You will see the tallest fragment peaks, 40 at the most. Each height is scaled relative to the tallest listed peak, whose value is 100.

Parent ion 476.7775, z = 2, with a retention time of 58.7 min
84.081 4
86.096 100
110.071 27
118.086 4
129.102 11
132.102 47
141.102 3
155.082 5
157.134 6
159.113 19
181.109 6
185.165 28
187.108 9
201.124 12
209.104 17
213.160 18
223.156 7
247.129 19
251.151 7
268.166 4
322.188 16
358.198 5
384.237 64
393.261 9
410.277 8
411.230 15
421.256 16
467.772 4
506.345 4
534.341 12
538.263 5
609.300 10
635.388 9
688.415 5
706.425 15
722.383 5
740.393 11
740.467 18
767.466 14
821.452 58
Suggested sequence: VLAHITADI
How sure: 0.99
Also possible: nothing close
Mods: none | Molecular formula: C43H73N11O13 | Theoretical neutral mass: 951.5389 Da | Bond coverage: 6 of 8 | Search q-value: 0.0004 | Measured neutral mass: 951.540 Da | Residues the ladder does not order: V1-L2, A3-H4
Assignments: 86.096 (imm(L/I)), 110.071 (imm(H)), 132.102 (y1), 181.109 (AH-28 internal), 185.165 (a2), 209.104 (AH internal), 213.160 (b2), 223.156 (HI-28 internal), 247.129 (y2), 251.151 (HI internal), 322.188 (LAH internal), 393.261 (a4), 411.230 (b8^2), 421.256 (b4), 467.772 (prec-18^2), 506.345 (a5), 534.341 (b5), 635.388 (b6), 688.415 (b7-18), 706.425 (b7), 722.383 (y7-18), 740.393 (y7), 821.452 (b8)

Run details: Sample origin: Homo sapiens. Conditions of this sample: run type: fraction series; strain: SK-N-MC expressing HLA-A*02:01; material: cells; health: Ewing sarcoma; treatment: interferon gamma; dose: 100 IU/mL; time: 24 h; extract: HLA class I peptides (bb7.2 immunoprecipitation); fraction: 10. The workflow contained no protease digestion step. Fragmentation by HCD; spectra measured on Orbitrap Fusion.